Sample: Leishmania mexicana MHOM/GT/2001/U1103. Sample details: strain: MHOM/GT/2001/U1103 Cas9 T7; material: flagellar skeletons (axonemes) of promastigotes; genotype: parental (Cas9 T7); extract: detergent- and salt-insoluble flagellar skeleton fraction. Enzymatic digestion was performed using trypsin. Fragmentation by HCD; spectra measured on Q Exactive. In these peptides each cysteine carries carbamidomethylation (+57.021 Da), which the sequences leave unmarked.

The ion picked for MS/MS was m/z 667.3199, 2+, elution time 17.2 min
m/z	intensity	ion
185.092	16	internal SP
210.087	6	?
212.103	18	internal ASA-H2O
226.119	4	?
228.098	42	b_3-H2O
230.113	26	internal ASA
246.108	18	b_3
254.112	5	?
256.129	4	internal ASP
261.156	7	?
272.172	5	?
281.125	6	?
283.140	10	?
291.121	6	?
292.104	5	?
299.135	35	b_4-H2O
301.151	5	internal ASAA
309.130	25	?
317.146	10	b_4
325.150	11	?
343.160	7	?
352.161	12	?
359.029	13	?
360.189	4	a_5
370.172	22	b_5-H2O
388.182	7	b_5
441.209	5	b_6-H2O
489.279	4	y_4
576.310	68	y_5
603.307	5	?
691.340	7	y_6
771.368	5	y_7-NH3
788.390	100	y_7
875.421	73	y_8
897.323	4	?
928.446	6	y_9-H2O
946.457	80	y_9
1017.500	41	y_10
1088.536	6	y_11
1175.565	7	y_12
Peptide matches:
- SASAAASPDSTNVR (99%)
Modified residues: none; Share of listed intensity explained: 82%; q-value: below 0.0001; From protein: Uncharacterized protein (LMXM_16_1260, E9AQT7); Taxon: Leishmania mexicana; Order not fixed by the main ion series: S1-A2, T11-R14